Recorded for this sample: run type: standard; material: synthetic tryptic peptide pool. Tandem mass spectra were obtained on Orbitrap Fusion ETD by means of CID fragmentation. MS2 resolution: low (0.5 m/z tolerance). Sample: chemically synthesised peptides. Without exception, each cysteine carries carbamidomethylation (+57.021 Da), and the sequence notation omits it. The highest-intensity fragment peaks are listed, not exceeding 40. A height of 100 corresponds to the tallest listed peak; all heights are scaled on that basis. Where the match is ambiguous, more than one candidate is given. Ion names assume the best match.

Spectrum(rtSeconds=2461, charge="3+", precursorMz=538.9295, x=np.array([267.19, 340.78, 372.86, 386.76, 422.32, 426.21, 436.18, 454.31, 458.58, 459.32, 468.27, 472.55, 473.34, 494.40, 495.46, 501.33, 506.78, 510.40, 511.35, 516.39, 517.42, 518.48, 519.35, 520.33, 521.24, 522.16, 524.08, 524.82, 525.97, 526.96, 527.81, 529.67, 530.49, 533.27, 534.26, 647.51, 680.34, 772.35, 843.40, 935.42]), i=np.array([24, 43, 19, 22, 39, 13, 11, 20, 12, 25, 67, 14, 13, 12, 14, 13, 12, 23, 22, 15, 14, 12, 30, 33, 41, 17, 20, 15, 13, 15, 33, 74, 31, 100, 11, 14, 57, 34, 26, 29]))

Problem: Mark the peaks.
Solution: 436.18 [y3 +NFR] | 533.27 [y4 +P] | 267.19 [y4++] | 680.34 [y5 +F] | 340.78 [y5++] | 843.40 [y6 +Y] | 422.32 [y6++] | 501.33 [y12+++] | 772.35 [b7] | 386.76 [b7++] | 935.42 [b8 +Y] | 468.27 [b8++] | 647.51 [b11++ +FPN] | 459.32 [b8-H2O++] | 534.26 [y4 isotope]

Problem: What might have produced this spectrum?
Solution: IHTGDTFYFPNFR
How sure: almost certain, 99%

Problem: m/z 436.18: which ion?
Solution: The ion at m/z 436.18 is y3, corresponding to the last 3 residues (NFR), charge 1+.

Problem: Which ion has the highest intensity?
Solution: The annotation at m/z 533.27 is y4, which stands for the last 4 residues (PNFR), charge 1+.

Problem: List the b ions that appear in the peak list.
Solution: b7, b8 and b11.

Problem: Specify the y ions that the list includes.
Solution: y3, y4, y5, y6 and y12.